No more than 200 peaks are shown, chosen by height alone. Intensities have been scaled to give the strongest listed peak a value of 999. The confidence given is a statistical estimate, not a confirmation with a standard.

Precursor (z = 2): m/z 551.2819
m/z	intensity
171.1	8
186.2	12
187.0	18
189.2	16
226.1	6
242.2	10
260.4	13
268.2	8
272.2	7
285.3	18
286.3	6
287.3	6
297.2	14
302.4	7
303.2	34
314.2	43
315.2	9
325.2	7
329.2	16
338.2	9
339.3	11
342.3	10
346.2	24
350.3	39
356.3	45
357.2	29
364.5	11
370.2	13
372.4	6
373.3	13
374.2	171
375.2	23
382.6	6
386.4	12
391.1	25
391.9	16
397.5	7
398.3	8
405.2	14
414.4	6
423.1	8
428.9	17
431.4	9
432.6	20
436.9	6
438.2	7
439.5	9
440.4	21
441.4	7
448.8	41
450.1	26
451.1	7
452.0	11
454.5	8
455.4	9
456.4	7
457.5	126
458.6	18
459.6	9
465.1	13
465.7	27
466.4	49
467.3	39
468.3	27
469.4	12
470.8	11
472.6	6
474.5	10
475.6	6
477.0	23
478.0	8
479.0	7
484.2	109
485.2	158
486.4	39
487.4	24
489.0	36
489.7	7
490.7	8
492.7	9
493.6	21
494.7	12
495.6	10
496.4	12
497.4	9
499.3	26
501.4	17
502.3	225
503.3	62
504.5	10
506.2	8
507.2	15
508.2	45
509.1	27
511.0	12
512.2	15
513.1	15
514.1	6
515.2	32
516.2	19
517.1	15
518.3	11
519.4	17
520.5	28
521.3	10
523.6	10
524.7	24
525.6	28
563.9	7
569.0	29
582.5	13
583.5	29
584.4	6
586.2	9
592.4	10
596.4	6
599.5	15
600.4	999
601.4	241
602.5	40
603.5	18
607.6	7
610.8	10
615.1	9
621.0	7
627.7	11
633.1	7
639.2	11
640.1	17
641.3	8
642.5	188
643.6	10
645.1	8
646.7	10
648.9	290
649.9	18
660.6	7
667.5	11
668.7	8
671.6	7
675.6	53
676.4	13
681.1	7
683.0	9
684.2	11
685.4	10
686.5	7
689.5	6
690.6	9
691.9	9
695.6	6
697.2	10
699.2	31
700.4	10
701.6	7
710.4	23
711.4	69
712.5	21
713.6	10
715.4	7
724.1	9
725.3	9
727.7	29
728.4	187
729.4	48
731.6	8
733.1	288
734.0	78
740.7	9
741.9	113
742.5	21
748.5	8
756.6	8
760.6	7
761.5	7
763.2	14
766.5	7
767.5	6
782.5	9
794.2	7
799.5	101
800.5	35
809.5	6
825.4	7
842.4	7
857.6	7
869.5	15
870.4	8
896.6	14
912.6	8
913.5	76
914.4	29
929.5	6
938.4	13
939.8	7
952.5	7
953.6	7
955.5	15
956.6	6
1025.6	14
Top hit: STNAQPENLK (high)
Molecular formula: C45H76N14O18
Theoretical neutral mass: 1100.5462 Da
Mass error: +2.8 ppm
Backbone bonds with an ion: 5 of 9
Protein match: ABC transporter domain-containing protein (mhp395, Q600Q9)
Position in protein: 503-512
Residues the ladder does not order: S1-T2, E7-K10
Fragment matches: 503.3 [y4] | 600.4 [y5] | 728.4 [y6] | 799.5 [y7] | 913.5 [y8] | 457.5 [y8^2] | 303.2 [b3] | 502.3 [b5] | 484.2 [b5-18] | 485.2 [b5-17] | 346.2 [a4] | 374.2 [b4 or y3] | 504.5 [y4 isotope] | 601.4 [y5 isotope] | 729.4 [y6 isotope] | 800.5 [y7 isotope] | 914.4 [y8 isotope]

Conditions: Organisms in this study: Mesomycoplasma hyopneumoniae 232 and Mycoplasma feriruminatoris. Enzymatic digestion was performed using trypsin. MS2 spectra: CID, acquired on LTQ Orbitrap Velos. Fragment masses are of low resolution, good to about 0.5 m/z.